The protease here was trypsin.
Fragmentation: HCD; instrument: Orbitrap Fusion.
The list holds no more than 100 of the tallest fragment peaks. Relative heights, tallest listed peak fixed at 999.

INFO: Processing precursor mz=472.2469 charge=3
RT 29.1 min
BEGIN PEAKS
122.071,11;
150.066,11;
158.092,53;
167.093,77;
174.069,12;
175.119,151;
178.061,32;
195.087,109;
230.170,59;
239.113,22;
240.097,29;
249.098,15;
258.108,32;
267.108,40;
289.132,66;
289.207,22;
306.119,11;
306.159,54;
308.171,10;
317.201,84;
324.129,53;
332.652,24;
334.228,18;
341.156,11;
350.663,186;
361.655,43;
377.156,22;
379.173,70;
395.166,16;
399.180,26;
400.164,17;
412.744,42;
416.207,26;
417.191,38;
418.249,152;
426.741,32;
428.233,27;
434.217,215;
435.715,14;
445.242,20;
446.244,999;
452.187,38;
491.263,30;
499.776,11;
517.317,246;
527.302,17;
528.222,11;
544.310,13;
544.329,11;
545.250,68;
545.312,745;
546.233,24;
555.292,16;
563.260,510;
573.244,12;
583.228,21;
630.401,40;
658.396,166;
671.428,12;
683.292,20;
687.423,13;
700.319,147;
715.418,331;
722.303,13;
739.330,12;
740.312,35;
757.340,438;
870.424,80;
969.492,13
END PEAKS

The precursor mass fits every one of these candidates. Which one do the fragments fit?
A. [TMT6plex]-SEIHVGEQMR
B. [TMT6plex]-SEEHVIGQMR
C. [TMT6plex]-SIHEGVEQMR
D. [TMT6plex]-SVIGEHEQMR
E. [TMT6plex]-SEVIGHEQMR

[TMT6plex]-SEVIGHEQMR, listed as E. b and y ions matched in the spectrum: 10 for A, 8 for B, 8 for C, 11 for D and 19 for E.

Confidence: confident, 99%
Annotation: y1-NH3 at 158.092, GH-CO internal at 167.093, y1 at 175.119, GH internal at 195.087, cleaved tag at 230.170, HE-CO internal at 239.113, EQ-H2O internal at 240.097, HE-H2O internal at 249.098, EQ internal at 258.108, HE internal at 267.108, y2-NH3 at 289.132, a1 at 289.207, GHE-H2O internal at 306.119, y2 at 306.159, IGH internal at 308.171, b1 at 317.201, GHE internal at 324.129, y5²⁺ at 350.663, HEQ-H2O internal at 377.156, y6²⁺ at 379.173, HEQ internal at 395.166, y3-H2O at 416.207, y3-NH3 at 417.191, a2 at 418.249, b6²⁺ at 426.741, b2-H2O at 428.233, y3 at 434.217, y7²⁺ at 435.715, b2 at 446.244, GHEQ internal at 452.187, b7²⁺ at 491.263, a3 at 517.317, b3-H2O at 527.302, y4-H2O at 545.250, b3 at 545.312, y4-NH3 at 546.233, b8²⁺ at 555.292, y4 at 563.260, a4 at 630.401, b4 at 658.396, y5-NH3 at 683.292, a5 at 687.423, y5 at 700.319, b5 at 715.418, y6-H2O at 739.330, y6-NH3 at 740.312, y6 at 757.340, y7 at 870.424, y8 at 969.492